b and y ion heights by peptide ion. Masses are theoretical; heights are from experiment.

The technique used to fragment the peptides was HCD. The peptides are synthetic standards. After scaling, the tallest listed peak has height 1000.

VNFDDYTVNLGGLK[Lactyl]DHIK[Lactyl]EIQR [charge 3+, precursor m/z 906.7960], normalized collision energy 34
175.119 : 936 <y1+>
214.119 : 1000 <b2+>
303.178 : 251 <y2+>
361.187 : 103 <b3+>
416.262 : 325 <y3+>
476.214 : 69 <b4+>
498.285 : 74 <y7++>
545.304 : 312 <y4+>
591.241 : 70 <b5+>
655.857 : 154 <y9++>
712.399 : 76 <y10++>
740.910 : 169 <y11++>
745.420 : 675 <y5+>
769.420 : 769 <y12++>
825.962 : 366 <y13++>
858.504 : 306 <y6+>
882.984 : 529 <y14++>
932.518 : 183 <y15++>
983.042 : 342 <y16++>
995.563 : 691 <y7+>
1064.573 : 226 <y17++>
1110.590 : 591 <y8+>
1122.087 : 109 <y18++>
1179.600 : 110 <y19++>
1310.706 : 418 <y9+>
1423.790 : 96 <y10+>
1480.812 : 192 <y11+>
1537.833 : 609 <y12+>
1650.917 : 146 <y13+>
1764.960 : 190 <y14+>

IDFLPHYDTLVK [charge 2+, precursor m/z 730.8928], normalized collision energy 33
147.113 : 189 <y1+>
229.118 : 498 <b2+>
246.181 : 120 <y2+>
359.265 : 12 <y3+>
376.187 : 571 <b3+>
438.235 : 182 <y7++>
443.727 : 11 <b7++>
460.313 : 106 <y4+>
486.761 : 393 <y8++>
489.271 : 23 <b4+>
543.303 : 18 <y9++>
575.340 : 81 <y5+>
616.837 : 11 <y10++>
674.351 : 51 <y11++>
723.382 : 23 <b6+>
738.403 : 202 <y6+>
875.462 : 128 <y7+>
886.446 : 23 <b7+>
972.515 : 1000 <y8+>
1001.473 : 47 <b8+>
1085.599 : 54 <y9+>
1102.520 : 96 <b9+>
1215.604 : 61 <b10+>
1232.667 : 46 <y10+>
1314.673 : 27 <b11+>
1347.694 : 40 <y11+>

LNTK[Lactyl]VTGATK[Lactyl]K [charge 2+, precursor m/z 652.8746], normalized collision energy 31
147.113 : 141 <y1+>
228.134 : 484 <b2+>
329.182 : 210 <b3+>
347.229 : 212 <y2+>
448.277 : 202 <y3+>
488.787 : 55 <y8++>
519.314 : 86 <y4+>
529.298 : 100 <b4+>
539.311 : 161 <y9++>
576.335 : 397 <y5+>
596.333 : 29 <y10++>
628.366 : 58 <b5+>
677.383 : 1000 <y6+>
729.414 : 14 <b6+>
776.451 : 867 <y7+>
786.436 : 21 <b7+>
857.473 : 9 <b8+>
976.567 : 331 <y8+>
1077.615 : 358 <y9+>
1158.636 : 8 <b10+>
1191.658 : 42 <y10+>